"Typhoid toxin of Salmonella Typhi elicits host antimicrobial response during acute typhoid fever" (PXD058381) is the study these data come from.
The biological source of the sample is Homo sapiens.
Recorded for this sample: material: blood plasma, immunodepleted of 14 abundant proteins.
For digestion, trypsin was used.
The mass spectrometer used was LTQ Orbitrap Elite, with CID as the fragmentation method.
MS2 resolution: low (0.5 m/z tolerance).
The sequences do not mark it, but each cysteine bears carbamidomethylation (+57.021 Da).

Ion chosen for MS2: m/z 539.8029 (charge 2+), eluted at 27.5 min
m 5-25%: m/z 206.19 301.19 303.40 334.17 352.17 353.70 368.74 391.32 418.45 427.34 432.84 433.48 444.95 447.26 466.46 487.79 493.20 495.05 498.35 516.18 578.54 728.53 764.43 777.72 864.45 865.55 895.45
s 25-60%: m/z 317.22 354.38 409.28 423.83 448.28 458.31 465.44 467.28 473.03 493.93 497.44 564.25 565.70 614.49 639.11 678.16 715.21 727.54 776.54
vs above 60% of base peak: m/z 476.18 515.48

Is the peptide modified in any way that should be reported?
No modifications to list.

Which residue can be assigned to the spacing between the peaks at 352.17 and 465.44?
A gap of 113.27 fits leucine or isoleucine (L/I), residue mass 113.08.

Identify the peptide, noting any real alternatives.
DVHLVPDRK, probability 0.99

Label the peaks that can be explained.
303.40: y2; 418.45: y3; 515.48: y4; 614.49: y5; 727.54: y6; 864.45: y7; 432.84: y7++; 352.17: b3; 465.44: b4; 564.25: b5; 776.54: b7; 334.17: b3-H2O; 447.26: b4-H2O; 466.46: b4 isotope; 728.53: y6 isotope; 777.72: b7 isotope

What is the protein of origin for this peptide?
Complement factor H (CFH, P08603), residues 575 to 583.

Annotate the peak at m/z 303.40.
The ion y2 gives the peak at m/z 303.40; it corresponds to the last 2 residues (RK), charge 1+.

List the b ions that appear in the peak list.
b3, b4, b5 and b7.

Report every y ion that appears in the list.
y2, y3, y4, y5, y6 and y7.